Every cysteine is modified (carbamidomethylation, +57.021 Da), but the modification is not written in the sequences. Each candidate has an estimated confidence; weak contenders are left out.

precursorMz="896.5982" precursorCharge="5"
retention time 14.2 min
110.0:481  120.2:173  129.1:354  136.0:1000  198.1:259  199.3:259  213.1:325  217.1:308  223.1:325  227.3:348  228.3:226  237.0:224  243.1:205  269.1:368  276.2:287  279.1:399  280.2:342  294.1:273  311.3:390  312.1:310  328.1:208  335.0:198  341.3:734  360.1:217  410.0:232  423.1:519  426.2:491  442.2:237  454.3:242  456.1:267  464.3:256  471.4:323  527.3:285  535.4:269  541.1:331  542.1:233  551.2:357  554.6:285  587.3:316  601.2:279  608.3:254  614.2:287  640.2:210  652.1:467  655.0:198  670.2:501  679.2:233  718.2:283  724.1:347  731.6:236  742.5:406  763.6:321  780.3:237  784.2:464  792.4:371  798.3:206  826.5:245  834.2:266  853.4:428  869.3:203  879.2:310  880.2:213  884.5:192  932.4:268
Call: NQNVHMESEVYDTPENIVHGSGSQLFDHVAECLGDFM(ox)EK (strong)
Elemental formula: C190H284N52O68S3; Share of listed intensity explained: 25%; Backbone bonds with an ion: 8 of 38; Precursor neutral mass: 4477.955 Da
Marked peaks: y2+ +EK (276.2), y3+ +M(ox) (423.1), y6+ +GDF (742.5), y10++ (608.3), b2+ +NQ (243.1), b4+ +NV (456.1), b7+ +HME (853.4), b9++ +SE (535.4), y1-H2O+ (129.1), b12++ or b6+ (724.1), H immonium (110.0), F immonium (120.2), Y immonium (136.0)

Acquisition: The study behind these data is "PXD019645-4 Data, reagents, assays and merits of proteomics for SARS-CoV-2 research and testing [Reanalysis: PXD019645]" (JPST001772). Cell lysates digested, fractionated, analysed by LC-MS/MS on an Orbitrap Fusion Lumos. Protein cleavage by trypsin. Mass spectrometer used: Orbitrap Fusion Lumos. Fragment tolerance: 0.5 m/z.